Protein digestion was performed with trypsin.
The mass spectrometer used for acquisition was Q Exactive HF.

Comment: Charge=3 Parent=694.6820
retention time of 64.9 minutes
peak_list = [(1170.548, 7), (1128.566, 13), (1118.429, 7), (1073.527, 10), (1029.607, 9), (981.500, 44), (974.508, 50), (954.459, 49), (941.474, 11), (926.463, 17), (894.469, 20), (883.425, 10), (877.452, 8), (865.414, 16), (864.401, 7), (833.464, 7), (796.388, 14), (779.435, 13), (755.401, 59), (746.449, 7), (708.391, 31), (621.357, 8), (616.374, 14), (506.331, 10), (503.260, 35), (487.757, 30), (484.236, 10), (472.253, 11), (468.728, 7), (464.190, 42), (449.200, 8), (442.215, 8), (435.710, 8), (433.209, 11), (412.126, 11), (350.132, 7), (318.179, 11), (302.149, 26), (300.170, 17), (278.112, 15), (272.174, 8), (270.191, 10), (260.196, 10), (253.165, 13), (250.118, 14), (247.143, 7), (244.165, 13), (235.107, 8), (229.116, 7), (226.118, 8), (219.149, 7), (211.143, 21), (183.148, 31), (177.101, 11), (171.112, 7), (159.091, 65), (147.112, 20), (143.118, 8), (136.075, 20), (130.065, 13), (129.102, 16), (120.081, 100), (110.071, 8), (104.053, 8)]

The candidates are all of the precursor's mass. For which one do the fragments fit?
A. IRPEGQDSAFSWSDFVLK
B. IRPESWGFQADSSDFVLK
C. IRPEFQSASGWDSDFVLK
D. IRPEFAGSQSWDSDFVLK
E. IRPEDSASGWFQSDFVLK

Option: A; peptide: IRPEGQDSAFSWSDFVLK.

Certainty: 99%
Fragment ions:
120.081	Imm-F
159.091	Imm-W
954.459	b9
981.500	y8
708.391	y6
147.112	y1
894.469	y7
926.463	a9
865.414	b8-H2O
129.102	y1-H2O
796.388	b7
1128.566	y9
253.165	b2-NH3
433.209	b8-H2O^2
270.191	b2
883.425	b8
260.196	y2
506.331	y4
442.215	b8^2
621.357	y5
449.200	int SDFV
235.107	int FS
219.149	int FV-CO
468.728	b9-H2O^2
247.143	int FV
350.132	int SDF
1170.548	b11-H2O